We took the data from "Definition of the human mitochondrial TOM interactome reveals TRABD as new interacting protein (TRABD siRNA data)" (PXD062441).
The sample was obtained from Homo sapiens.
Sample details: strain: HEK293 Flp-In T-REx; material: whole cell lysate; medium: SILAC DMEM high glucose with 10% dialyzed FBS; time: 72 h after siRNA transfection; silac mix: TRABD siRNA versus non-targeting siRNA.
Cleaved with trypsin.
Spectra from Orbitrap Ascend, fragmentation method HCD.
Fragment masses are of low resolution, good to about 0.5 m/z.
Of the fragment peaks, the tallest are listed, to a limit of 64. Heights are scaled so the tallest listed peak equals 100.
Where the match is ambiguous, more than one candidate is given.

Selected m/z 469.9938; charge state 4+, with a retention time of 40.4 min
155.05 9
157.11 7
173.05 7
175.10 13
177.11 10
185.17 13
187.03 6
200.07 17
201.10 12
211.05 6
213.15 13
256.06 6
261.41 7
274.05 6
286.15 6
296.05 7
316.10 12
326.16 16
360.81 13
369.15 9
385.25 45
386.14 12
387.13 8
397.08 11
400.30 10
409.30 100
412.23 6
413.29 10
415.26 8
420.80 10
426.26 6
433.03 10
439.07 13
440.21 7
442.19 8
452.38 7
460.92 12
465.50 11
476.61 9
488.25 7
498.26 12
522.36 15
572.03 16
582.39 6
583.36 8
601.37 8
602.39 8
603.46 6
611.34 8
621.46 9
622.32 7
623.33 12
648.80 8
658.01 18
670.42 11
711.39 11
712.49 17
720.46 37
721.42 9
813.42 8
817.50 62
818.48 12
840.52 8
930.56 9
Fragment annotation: 157.11 (y1-H2O) | 175.10 (y1) | 200.07 (b2) | 360.81 (y6^2+) | 385.25 (y3) | 386.14 (y3 isotope) | 409.30 (y7^2+) | 522.36 (y4) | 623.33 (y5) | 720.46 (y6) | 721.42 (y6 isotope) | 817.50 (y7) | 930.56 (y8)
Hits:
- (cam)-AASDIAMTELPPTHPIR (leaning)
- AASDIAM(cam)TELPPTHPIR (doubtful)
The site of the modification is ambiguous.
Observed mass: 1875.946 Da